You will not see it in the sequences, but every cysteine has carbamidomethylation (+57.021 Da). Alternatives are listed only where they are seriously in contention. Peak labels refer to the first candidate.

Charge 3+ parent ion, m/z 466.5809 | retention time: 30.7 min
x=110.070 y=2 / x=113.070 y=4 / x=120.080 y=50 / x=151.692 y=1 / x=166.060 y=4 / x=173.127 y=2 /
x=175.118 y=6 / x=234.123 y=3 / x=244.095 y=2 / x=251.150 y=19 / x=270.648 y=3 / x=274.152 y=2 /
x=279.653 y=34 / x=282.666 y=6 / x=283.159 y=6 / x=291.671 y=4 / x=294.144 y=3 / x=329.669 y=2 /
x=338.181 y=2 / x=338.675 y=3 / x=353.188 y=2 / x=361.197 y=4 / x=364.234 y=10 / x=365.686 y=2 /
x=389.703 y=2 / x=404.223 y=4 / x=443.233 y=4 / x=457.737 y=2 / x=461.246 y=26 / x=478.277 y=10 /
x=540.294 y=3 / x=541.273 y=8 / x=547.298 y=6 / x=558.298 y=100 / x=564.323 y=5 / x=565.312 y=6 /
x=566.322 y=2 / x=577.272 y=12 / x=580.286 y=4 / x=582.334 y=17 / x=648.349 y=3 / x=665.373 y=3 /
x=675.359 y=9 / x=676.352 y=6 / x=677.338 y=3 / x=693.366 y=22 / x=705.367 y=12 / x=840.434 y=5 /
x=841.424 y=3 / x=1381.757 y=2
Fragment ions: y1 +R at 175.118, y3 +TQ at 404.223, y4 +G at 461.246, y5 +P at 558.298, y5^2 at 279.653, y6 +F at 705.367, y6^2 at 353.188, b2 +IH at 251.150, b3 +L at 364.234, b4 +N at 478.277, b5 +S at 565.312, b5^2 at 283.159, b6 +Q at 693.366, b7 +F at 840.434, y4-18 at 443.233, y5-18 at 540.294, y5-17 at 541.273, y5-18^2 at 270.648, b5-18 at 547.298, b5-18^2 at 274.152, b6-18 at 675.359, b6-18^2 at 338.181, b6-17^2 at 338.675, a6 at 665.373, imm H at 110.070, imm F at 120.080
Ranked matches:
- IHLNSQFPGTQR 0.99
Molecular formula: C61H96N20O18; Mass error: -0.2 ppm; Matched intensity: 78%; Cleavages seen: 9 of 11; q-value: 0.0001; Measured neutral mass: 1396.721 Da; Order taken from the database: I1-H2, T10-Q11

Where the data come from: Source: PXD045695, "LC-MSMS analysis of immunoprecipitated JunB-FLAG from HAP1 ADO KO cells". The sample under study is from Homo sapiens. The study asks whether N-terminal cysteine proteins are acetylated by NatA or oxidised by the oxygen-sensing enzyme ADO. Here, FLAG-tagged JunB was immunoprecipitated from ADO knockout HAP1 cells treated with control siRNA or siRNA against NAA10 or NAA20, with two biological replicates each. The JunB N-terminal acetylation status was then determined by LC-MS/MS. The protease here was trypsin. Spectra were acquired by HCD fragmentation; the instrument was Orbitrap Eclipse.